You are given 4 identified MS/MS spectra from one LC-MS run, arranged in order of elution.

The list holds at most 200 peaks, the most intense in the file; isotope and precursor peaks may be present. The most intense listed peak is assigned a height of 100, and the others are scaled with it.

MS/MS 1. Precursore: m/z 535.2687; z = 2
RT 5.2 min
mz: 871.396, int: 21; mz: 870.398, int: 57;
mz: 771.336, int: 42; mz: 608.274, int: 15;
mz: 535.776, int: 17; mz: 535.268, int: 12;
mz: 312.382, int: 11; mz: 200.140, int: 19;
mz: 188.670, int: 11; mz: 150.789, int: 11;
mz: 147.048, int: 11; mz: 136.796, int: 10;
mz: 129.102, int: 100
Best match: AKVYSQMDK
Est. probability: 90%
Modified residues: none | Calculated monoisotopic mass: 1068.5274 Da
What each peak is: 129.102 y1-H2O, 200.140 b2, 535.268 prec 2+, 608.274 y5, 771.336 y6, 870.398 y7, 871.396 y7 13C

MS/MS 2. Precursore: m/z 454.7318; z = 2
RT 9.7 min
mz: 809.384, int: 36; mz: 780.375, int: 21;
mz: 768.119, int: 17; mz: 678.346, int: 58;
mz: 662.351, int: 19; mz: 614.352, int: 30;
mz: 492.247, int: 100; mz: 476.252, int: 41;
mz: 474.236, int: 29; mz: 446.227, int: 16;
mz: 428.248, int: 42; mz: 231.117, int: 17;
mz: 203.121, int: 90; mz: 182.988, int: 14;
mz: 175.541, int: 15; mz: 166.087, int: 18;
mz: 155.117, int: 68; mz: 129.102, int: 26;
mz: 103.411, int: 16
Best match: VMSVPTM[Oxidation]K
Est. probability: 90%
Modified residues: oxidation on M7 | Calculated monoisotopic mass: 907.4507 Da
What each peak is: 129.102 y1-H2O, 203.121 a2, 231.117 b2, 428.248 y4-CH4SO, 446.227 prec-NH3 2+, 474.236 y4-H2O, 492.247 y4, 614.352 y6-CH4SO, 678.346 y6, 809.384 y7

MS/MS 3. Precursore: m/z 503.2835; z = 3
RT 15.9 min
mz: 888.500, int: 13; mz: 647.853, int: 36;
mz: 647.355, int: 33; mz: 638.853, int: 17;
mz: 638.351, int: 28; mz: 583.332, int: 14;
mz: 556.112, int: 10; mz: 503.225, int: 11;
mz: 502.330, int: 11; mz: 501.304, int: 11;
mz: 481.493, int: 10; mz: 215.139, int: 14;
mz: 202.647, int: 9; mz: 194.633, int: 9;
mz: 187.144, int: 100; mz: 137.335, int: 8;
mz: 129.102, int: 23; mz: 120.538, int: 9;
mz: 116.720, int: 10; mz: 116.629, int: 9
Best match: TIEYLEEKGLGKK
Est. probability: 90%
Modified residues: none | Calculated monoisotopic mass: 1506.8294 Da
What each peak is: 129.102 y1-H2O, 187.144 a2, 215.139 b2, 501.304 y9 2+, 638.351 y11-H2O 2+, 638.853 y11-H2O 2+ 13C, 647.355 y11 2+, 647.853 y11 2+ 13C, 888.500 y8

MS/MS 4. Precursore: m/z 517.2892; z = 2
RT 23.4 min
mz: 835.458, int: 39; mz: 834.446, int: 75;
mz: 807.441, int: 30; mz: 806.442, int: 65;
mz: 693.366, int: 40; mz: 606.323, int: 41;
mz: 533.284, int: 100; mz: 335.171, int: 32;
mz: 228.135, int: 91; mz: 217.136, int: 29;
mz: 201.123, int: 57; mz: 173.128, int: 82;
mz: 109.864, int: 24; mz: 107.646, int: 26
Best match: LNLSGTIMGK
Est. probability: 90%
Modified residues: none | Calculated monoisotopic mass: 1032.5638 Da
What each peak is: 173.128 internal-LS-CO, 201.123 internal-LS, 228.135 b2, 335.171 y3, 606.323 y6, 693.366 y7, 806.442 y8, 807.441 y8 13C

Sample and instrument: Source organism: Eubacterium maltosivorans. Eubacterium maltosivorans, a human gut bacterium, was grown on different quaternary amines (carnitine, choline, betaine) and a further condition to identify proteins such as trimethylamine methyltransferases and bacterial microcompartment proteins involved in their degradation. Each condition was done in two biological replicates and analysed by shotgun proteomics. The digest was prepared with trypsin. Setup: Orbitrap Exploris 480, HCD.